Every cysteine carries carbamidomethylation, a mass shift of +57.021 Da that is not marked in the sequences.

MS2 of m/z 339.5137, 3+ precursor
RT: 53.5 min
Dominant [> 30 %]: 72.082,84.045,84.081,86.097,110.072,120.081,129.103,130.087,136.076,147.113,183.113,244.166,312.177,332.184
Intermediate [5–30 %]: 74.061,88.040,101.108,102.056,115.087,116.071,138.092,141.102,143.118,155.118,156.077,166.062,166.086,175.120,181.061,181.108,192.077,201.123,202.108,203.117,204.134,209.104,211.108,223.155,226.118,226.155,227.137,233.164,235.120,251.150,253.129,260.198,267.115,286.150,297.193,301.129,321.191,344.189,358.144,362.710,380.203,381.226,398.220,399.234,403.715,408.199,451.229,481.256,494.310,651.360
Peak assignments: 147.11 -> y1, 74.06 -> y1++, 244.17 -> y2, 381.23 -> y3, 494.31 -> y4, 321.19 -> y5++, 129.10 -> y1-H2O, 130.09 -> y1-NH3, 226.16 -> y2-H2O, 227.14 -> y2-NH3, 211.11 -> b2-H2O, 358.14 -> b3-H2O, 102.06 -> a1, 201.12 -> a2, 223.16 -> LH-CO internal, 235.12 -> HP internal, 251.15 -> LH internal, 398.22 -> FLH internal, 408.20 -> M[Oxidation]FL internal, 72.08 -> V immonium, 84.05 -> E-H2O immonium, 84.08 -> K-NH3 immonium, 86.10 -> L/I immonium, 101.11 -> K immonium, 110.07 -> H immonium, 120.08 -> F immonium
Best candidate: EVM[Oxidation]FLHPK, 99%
Share of listed intensity explained: 59%
Backbone bonds with an ion: 5 of 7
Source protein: Methylmalonyl-CoA epimerase, mitochondrial (mce-1, G5EEG4)
Protein positions: 143-150

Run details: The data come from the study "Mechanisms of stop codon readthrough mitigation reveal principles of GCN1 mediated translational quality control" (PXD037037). Species in the dataset: Caenorhabditis elegans and Homo sapiens. Cleavage enzyme: trypsin. Instrument = Q Exactive HF; fragmentation = HCD.